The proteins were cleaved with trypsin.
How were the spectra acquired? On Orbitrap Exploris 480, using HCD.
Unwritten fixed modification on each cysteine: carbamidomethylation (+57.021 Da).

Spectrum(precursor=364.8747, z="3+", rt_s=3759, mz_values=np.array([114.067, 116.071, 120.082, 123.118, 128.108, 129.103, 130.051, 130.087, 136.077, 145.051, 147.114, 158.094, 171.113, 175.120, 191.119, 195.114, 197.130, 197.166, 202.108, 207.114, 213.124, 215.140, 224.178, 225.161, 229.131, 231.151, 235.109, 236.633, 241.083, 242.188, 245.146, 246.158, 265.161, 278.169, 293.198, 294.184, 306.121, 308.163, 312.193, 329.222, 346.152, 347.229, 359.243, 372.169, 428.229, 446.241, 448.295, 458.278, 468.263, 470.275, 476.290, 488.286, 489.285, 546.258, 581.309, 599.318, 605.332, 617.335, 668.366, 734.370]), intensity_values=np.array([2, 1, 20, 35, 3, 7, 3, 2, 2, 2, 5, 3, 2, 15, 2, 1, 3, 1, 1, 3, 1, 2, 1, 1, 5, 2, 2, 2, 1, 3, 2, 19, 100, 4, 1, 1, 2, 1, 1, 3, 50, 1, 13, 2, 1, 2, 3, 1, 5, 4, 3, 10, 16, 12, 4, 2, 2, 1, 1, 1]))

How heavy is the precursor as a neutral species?
The neutral mass is 1091.602 Da, from (m/z − 1.00728) × 3.

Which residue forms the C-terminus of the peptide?
That is arginine (R).

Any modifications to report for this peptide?
No reportable modification.

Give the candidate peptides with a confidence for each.
KLSFEEIAR - 99%

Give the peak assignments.
120.082 immonium F, 158.094 y1-NH3+, 175.120 y1+, 224.178 b2-H2O+, 225.161 b2-NH3+, 229.131 y2-NH3+, 242.188 b2+, 246.158 y2+, 312.193 b3-NH3+, 329.222 b3+, 359.243 y3+, 448.295 a4+, 458.278 b4-H2O+, 470.275 y4-H2O+, 476.290 b4+, 488.286 y4+, 599.318 y5-H2O+, 605.332 b5+, 617.335 y5+, 734.370 b6+